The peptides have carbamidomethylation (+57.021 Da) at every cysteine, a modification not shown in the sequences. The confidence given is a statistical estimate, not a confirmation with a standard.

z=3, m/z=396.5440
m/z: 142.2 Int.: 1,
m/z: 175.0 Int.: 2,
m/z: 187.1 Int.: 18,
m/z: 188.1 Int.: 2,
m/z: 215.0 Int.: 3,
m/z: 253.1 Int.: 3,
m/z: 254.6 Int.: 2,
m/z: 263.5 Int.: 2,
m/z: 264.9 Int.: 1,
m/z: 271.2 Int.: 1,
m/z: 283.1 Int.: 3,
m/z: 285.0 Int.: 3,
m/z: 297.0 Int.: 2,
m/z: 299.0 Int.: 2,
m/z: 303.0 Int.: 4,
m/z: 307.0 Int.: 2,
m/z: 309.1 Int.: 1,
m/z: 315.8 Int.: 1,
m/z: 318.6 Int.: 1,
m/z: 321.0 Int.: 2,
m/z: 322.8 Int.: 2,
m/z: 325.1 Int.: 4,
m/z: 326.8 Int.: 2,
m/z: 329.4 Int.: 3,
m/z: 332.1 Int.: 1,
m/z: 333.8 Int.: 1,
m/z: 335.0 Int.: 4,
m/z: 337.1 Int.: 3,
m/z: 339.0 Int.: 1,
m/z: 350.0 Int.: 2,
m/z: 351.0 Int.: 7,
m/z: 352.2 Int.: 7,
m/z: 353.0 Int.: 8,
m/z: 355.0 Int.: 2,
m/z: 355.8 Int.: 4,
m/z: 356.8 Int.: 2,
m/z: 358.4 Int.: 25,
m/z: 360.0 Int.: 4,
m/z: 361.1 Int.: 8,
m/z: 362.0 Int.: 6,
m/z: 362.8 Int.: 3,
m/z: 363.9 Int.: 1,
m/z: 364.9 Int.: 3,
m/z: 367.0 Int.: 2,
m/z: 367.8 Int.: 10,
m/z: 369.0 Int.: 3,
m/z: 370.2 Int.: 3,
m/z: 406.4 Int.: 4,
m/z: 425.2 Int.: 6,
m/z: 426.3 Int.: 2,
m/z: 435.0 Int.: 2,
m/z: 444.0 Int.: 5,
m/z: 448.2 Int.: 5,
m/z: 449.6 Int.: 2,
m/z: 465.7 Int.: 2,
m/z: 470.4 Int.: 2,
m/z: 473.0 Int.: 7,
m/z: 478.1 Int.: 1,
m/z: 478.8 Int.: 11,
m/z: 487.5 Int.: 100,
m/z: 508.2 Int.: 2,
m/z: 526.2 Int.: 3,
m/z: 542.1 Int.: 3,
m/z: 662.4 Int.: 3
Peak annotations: 425.2 = y3+ +YRS, 526.2 = y4+ +T, 487.5 = y7++ +YRK, 358.4 = y8+++ +V, 215.0 = b2+ +DV, 662.4 = b5+ +YRK, 187.1 = a2+, 426.3 = y3+ 13C
Interpretation: DVYRKTYRS, 95%
Mods: none | Molecular formula: C52H82N16O16 | Calculated mass: 1186.6095 Da | Precursor mass error: +0.6 ppm | Intensity explained: 47% | Bonds covered: 4 of 8 | Protein: ADP,ATP carrier protein (anc1, Q09188) | Taxon: Schizosaccharomyces pombe | Precursor neutral mass: 1186.610 Da | Residues whose order the peaks leave open: Y3-K5, Y7-S9

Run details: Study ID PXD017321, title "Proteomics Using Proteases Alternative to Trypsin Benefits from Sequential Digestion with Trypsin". The sample comes from Schizosaccharomyces pombe OY26. Sample conditions: strain: oy26; material: whole cell lysate; extract: in-gel digest with AspN. For digestion, Asp-N was used. Instrument: LTQ Orbitrap Elite (fragmentation by CID). The fragment scans are low resolution (about ±0.5 m/z).